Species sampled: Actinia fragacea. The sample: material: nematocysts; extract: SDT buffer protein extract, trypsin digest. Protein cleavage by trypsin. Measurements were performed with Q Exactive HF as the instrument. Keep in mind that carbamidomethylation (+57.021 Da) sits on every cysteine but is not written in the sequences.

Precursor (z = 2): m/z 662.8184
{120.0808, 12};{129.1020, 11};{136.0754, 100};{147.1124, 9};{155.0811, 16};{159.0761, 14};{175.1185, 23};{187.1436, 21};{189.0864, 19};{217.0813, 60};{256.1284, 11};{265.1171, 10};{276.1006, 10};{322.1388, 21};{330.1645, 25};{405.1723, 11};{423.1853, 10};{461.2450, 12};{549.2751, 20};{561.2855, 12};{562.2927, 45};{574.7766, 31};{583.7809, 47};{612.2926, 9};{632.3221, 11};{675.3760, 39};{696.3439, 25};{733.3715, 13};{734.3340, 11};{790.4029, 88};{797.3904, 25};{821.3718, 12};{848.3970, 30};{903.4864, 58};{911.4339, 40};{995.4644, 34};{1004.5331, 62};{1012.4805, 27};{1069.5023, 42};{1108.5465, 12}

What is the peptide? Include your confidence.
- TGPGTNTFSWTR - 0.99

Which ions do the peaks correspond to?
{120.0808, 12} [imm. F];{129.1020, 11} [none];{136.0754, 100} [none];{147.1124, 9} [none];{155.0811, 16} [none];{159.0761, 14} [b2];{175.1185, 23} [y1];{187.1436, 21} [none];{189.0864, 19} [none];{217.0813, 60} [none];{256.1284, 11} [b3];{265.1171, 10} [none];{276.1006, 10} [none];{322.1388, 21} [none];{330.1645, 25} [none];{405.1723, 11} [none];{423.1853, 10} [none];{461.2450, 12} [none];{549.2751, 20} [y4];{561.2855, 12} [none];{562.2927, 45} [none];{574.7766, 31} [y10-H2O++];{583.7809, 47} [y10++];{612.2926, 9} [y11++];{632.3221, 11} [none];{675.3760, 39} [none];{696.3439, 25} [y5];{733.3715, 13} [none];{734.3340, 11} [none];{790.4029, 88} [none];{797.3904, 25} [y6];{821.3718, 12} [none];{848.3970, 30} [none];{903.4864, 58} [none];{911.4339, 40} [y7];{995.4644, 34} [none];{1004.5331, 62} [none];{1012.4805, 27} [y8];{1069.5023, 42} [y9];{1108.5465, 12} [none]
Probable co-eluting peptide: TGYTLDITTGQR [z=2] - b3 322.1388, b4 423.1853, y4 461.2450, y5 562.2927, y6 675.3760, y7 790.4029, y8 903.4864, y9 1004.5331